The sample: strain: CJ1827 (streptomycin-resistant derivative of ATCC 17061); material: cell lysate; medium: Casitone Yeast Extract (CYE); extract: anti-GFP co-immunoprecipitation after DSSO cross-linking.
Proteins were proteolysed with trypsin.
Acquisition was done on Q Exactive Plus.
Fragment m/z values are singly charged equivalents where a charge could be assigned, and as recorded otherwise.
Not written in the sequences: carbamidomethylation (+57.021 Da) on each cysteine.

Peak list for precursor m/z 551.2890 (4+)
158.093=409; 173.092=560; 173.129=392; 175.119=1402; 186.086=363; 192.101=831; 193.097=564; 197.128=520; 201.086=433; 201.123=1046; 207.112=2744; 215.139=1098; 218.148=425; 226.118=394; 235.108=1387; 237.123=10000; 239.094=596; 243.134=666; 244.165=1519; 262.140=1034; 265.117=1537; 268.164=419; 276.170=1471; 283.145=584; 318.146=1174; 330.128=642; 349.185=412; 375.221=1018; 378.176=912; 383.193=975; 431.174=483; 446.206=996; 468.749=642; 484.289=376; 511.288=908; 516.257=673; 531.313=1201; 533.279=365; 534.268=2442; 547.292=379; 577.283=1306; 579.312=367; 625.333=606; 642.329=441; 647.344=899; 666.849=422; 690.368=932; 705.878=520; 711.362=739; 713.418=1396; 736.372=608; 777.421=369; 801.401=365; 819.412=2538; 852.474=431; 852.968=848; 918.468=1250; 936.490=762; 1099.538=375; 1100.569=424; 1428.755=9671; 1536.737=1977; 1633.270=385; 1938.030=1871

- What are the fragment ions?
  262.140 -> y2, 375.221 -> y3, 577.283 -> y5, 690.368 -> y6, 819.412 -> y7, 918.468 -> y8, 1428.755 -> y13, 852.474 -> y15 2+, 1938.030 -> y17, 265.117 -> b2, 801.401 -> y7-H2O, 705.878 -> y13-H2O 2+, 318.146 -> b3-H2O, 237.123 -> a2, 173.129 -> internal IS-CO, 201.123 -> internal IS, 207.112 -> internal YA-CO, 215.139 -> internal EI-CO, 235.108 -> internal YA, 243.134 -> internal EI, 268.164 -> internal PGI, 276.170 -> internal FK, 383.193 -> internal PGID, 511.288 -> internal PGIDK, 852.968 -> y15 2+ 13C

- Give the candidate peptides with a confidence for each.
  TYAYFKPGIDKVEISDLDK
Posterior probability: 99%
Not ruled out: none in contention